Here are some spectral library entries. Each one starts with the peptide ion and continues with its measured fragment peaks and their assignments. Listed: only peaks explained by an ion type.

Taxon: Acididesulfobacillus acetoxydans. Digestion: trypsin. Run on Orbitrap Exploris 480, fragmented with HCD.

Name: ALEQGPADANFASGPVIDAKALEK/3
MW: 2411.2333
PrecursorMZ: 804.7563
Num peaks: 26
102.056 19 imm. E
120.081 66 imm. F
129.103 87 y1-H2O
147.114 22 y1
157.134 100 a2
185.129 82 b2
258.111 22 ADA internal
314.174 18 b3
542.327 19 y10++
570.837 21 y11++
614.354 19 y12++
659.414 22 y6
723.406 20 y14++
774.445 41 y7
815.948 29 y16++
887.525 40 y8
957.520 47 y19++
967.464 17 b10
968.496 21 b20-NH3++
986.028 76 y20++
1041.541 23 y21-NH3++
1083.652 36 y10
1140.674 30 y11
1141.680 31 y11 M+1
1227.708 63 y12
1298.744 29 y13
Reliability: 0.99

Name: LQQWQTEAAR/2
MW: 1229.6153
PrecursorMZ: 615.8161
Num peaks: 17
101.072 8 imm. Q
159.093 10 imm. W
175.120 21 y1
225.125 19 b2-NH3
242.152 46 b2
257.127 7 QQ internal
315.146 9 QW internal
317.194 9 y3
370.210 16 b3
446.239 11 y4
486.242 20 y8-H2O++
547.286 44 y5
550.270 20 y9-H2O++
675.346 37 y6
861.424 77 y7
989.488 100 y8
1100.512 17 y9-NH3
Reliability: 0.99